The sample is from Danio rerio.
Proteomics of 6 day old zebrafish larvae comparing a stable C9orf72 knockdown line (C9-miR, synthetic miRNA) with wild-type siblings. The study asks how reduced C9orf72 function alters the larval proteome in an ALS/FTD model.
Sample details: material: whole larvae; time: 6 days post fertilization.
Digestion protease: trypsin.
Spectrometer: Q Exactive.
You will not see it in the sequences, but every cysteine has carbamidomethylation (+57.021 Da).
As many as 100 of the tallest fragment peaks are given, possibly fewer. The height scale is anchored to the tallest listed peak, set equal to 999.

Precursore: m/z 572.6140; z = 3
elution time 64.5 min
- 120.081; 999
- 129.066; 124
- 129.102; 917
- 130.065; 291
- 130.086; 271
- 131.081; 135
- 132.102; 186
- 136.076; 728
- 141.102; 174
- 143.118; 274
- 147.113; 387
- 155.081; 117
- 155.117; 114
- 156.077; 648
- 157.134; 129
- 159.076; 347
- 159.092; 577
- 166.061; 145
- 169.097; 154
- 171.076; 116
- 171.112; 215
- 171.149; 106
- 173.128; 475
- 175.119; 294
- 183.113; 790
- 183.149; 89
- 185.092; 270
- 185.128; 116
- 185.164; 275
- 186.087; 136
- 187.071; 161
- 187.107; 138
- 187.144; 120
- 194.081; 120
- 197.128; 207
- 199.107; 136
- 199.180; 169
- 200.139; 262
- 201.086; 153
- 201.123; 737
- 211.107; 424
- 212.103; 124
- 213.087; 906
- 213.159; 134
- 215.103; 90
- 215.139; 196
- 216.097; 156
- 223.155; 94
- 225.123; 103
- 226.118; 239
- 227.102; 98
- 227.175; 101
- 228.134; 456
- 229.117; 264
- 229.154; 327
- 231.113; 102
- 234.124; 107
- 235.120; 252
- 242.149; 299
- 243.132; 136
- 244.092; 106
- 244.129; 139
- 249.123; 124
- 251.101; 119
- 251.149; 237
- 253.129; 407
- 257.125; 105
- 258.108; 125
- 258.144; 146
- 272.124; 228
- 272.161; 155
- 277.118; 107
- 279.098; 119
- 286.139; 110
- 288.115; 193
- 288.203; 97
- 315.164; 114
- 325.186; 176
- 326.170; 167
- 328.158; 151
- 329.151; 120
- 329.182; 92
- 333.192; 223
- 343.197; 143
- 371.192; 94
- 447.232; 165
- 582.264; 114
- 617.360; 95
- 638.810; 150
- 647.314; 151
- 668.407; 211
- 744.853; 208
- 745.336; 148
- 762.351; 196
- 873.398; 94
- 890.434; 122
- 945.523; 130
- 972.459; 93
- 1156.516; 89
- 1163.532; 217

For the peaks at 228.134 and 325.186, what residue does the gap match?
The step is 97.052; proline (P) has residue mass 97.053 and matches it.

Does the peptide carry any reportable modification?
No, there is none to report.

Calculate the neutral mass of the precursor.
Neutral mass = 3 × (m/z − 1.00728) = 1714.820 Da.

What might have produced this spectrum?
LNPDIGTDKDAENWK
Confidence: secure

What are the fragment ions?
129.102 = y1-H2O | 159.092 = W immonium | 228.134 = b2 | 211.107 = b2-NH3 | 147.113 = y1 | 130.086 = y1-NH3 | 200.139 = a2 | 333.192 = y2 | 1163.532 = y10 | 744.853 = y13^2 | 762.351 = y6 | 325.186 = b3 | 447.232 = y3 | 647.314 = y5 | 638.810 = y11^2 | 890.434 = y7 | 582.264 = y10^2 | 873.398 = y7-NH3

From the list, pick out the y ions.
y1, y2, y3, y5, y6, y7, y10, y11 and y13.

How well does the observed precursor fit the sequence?
Error in ppm: +2.3 (calculated m/z 572.6127).